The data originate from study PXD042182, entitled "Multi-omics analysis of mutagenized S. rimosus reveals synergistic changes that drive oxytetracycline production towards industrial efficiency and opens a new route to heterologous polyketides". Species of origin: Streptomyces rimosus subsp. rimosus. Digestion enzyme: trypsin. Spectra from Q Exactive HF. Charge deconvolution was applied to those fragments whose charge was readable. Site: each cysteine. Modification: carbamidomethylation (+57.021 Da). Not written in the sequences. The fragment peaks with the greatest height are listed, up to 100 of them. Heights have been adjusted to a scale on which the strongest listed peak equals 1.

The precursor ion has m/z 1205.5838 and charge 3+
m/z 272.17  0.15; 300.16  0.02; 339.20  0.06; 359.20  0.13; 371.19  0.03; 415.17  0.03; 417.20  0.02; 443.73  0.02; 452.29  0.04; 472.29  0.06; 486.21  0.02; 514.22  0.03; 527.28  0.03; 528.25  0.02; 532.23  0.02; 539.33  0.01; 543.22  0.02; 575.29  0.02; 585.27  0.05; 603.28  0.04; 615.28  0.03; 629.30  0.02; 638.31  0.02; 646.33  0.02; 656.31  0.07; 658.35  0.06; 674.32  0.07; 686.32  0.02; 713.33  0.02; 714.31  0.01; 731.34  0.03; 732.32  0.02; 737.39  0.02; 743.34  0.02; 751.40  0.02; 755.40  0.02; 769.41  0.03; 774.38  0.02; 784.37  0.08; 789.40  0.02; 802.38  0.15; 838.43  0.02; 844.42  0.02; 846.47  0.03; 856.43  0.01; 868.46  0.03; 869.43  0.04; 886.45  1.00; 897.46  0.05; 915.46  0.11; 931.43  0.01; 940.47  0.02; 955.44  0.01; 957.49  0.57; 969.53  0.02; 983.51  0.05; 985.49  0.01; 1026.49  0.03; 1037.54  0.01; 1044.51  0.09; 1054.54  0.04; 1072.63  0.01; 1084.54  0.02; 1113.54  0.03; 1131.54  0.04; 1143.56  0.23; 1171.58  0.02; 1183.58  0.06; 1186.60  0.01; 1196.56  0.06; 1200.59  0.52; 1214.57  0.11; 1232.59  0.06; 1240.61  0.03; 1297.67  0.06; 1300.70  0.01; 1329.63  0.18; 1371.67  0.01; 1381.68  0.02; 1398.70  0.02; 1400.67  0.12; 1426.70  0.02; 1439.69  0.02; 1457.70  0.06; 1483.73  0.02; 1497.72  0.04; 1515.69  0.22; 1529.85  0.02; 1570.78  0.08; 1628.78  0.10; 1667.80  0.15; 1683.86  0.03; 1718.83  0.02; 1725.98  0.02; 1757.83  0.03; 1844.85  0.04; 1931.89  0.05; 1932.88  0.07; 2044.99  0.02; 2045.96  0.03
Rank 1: AGLETMAGAIESTPQIISSEIDAEGWAPMGELSPR
Assignment confidence: 99%
Alternative assignments: n/a
Mass error: +0.4 ppm
Share of listed intensity explained: 79%
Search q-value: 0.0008
Protein match: Antibiotic biosynthesis monooxygenase (SRIMR7_09390, A0ABY3YWC6)
Location: 73-107
Protein's organism: Streptomyces rimosus
Residues whose order the peaks leave open: A1-E4, T5-M6, A23-E24, G30-E31, P34-R35
Peak labels:
y2	272.17
int(GLE)	300.16
int(PQI)	339.20
y3	359.20
b4	371.19
int(PMGE)	415.17
int(ISSE)	417.20
y8++	443.73
int(PQII)	452.29
y4	472.29
b6-H2O	585.27
b6	603.28
int(PMGELS)	615.28
a7	646.33
b7-H2O	656.31
y6	658.35
b7	674.32
b8-H2O	713.33
b8	731.34
b9-H2O	784.37
y7	789.40
b9	802.38
y8-NH3	869.43
y8	886.45
b10-H2O	897.46
b10	915.46
y9	957.49
b11-H2O	1026.49
b11	1044.51
b12-H2O	1113.54
b12	1131.54
y10	1143.56
y22-NH3++	1183.58
y11	1200.59
b13-H2O	1214.57
b13	1232.59
b14	1329.63
y13	1400.67
b15-H2O	1439.69
b15	1457.70
y14	1515.69
b16	1570.78
y15	1628.78
b17	1683.86
y16	1757.83
y17	1844.85
y18	1931.89